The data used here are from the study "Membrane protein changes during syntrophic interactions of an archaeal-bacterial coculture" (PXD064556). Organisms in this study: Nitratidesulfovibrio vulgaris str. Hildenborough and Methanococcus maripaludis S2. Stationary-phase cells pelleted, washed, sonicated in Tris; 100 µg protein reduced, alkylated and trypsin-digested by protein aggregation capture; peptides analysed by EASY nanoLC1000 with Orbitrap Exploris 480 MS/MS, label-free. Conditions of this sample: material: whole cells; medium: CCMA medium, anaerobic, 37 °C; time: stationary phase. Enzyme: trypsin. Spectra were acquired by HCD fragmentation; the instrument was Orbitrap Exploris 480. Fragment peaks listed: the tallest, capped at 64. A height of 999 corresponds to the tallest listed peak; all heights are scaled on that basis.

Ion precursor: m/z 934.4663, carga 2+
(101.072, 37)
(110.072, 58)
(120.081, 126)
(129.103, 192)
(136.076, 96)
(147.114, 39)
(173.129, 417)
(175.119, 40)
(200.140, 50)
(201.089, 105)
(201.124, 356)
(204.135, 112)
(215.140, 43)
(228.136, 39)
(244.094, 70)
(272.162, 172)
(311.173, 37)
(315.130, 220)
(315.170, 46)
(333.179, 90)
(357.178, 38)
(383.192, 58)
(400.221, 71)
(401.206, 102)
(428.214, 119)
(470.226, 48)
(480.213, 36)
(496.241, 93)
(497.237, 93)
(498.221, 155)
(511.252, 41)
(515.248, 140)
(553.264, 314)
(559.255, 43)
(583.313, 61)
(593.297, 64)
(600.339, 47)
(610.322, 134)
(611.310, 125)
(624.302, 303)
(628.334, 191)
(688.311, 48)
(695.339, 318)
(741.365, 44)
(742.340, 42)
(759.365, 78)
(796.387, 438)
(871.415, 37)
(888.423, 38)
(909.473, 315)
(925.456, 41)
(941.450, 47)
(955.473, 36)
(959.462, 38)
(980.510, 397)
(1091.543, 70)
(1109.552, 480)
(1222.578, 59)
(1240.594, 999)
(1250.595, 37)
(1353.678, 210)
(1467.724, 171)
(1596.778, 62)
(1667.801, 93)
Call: TVAENIMEALTAAGYEGK 99%
Mods: none
Formula: C80H130N20O29S
Calculated mass: 1866.9033 Da
Cleavages seen: 16 of 17
Protein's organism: Methanococcus maripaludis
Order not shown by the fragments: T1-V2
Ion assignments: 129.10 -> y1-H2O+, 136.08 -> Y immonium, 147.11 -> y1+, 173.13 -> a2+, 200.14 -> NI-CO internal, 201.09 -> AE internal, 201.12 -> b2+, 204.14 -> y2+, 215.14 -> LT internal, 228.14 -> NI internal, 244.09 -> EN internal, 272.16 -> b3+, 315.13 -> AEN internal, 315.17 -> y3-H2O+, 333.18 -> y3+, 357.18 -> ENI internal, 383.19 -> b4-H2O+, 401.21 -> b4+, 428.21 -> AENI internal, 496.24 -> y4+, 497.24 -> b5-H2O+, 498.22 -> b5-NH3+, 515.25 -> b5+, 553.26 -> y5+, 600.34 -> a6+, 610.32 -> b6-H2O+, 611.31 -> b6-NH3+, 624.30 -> y6+, 628.33 -> b6+, 695.34 -> y7+, 741.37 -> b7-H2O+, 796.39 -> y8+, 888.42 -> b8+, 909.47 -> y9+, 925.46 -> precursor-H2O++, 941.45 -> b9-H2O+, 959.46 -> b9+, 980.51 -> y10+, 1091.54 -> y11-H2O+, 1109.55 -> y11+, 1222.58 -> y12-H2O+, 1240.59 -> y12+, 1353.68 -> y13+, 1467.72 -> y14+, 1596.78 -> y15+, 1667.80 -> y16+